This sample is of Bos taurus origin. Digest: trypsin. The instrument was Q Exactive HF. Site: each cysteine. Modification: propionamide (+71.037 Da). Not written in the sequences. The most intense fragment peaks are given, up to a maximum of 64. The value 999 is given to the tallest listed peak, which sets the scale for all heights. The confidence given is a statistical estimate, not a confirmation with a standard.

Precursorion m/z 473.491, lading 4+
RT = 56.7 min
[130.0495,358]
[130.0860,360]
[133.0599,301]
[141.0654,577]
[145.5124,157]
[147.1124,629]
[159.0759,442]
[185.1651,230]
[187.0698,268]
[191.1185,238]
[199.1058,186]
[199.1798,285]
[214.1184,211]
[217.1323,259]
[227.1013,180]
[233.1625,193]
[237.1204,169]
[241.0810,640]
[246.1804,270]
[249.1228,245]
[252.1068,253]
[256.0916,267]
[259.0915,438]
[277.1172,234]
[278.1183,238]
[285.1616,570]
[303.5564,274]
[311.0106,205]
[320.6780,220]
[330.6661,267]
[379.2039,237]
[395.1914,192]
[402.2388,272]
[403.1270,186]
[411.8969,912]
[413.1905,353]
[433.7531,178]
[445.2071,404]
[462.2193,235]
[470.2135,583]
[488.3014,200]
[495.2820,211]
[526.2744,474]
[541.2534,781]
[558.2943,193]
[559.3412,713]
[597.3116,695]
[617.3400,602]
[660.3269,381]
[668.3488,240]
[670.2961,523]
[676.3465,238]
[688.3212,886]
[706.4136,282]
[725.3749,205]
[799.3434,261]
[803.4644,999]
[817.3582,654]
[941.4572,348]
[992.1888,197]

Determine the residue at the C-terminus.
That is lysine (K).

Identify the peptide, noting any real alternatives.
AFHGLAAGTDM[+15.9949]PFAEIVK, 99%

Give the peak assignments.
130.0860 is y1-17 | 147.1124 is y1 | 191.1185 is a2 | 246.1804 is y2 | 402.2388 is y7^2 | 413.1905 is b4 | 445.2071 is internal PFAE | 462.2193 is b10-18^2 | 488.3014 is y4 | 526.2744 is b5 | 558.2943 is y16^3 | 559.3412 is y5 | 597.3116 is b6 | 668.3488 is b7 | 706.4136 is y6 | 725.3749 is b8 | 803.4644 is y7 | 941.4572 is b10

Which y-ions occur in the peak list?
y1, y2, y4, y5, y6, y7 and y16.

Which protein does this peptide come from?
Xylulose kinase (XYLB, A0ABI0NLG3), residues 477 to 494.

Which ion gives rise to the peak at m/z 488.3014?
That's y4 at m/z 488.3014, in other words the last 4 residues (EIVK), charge 1+.

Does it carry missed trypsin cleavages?
No.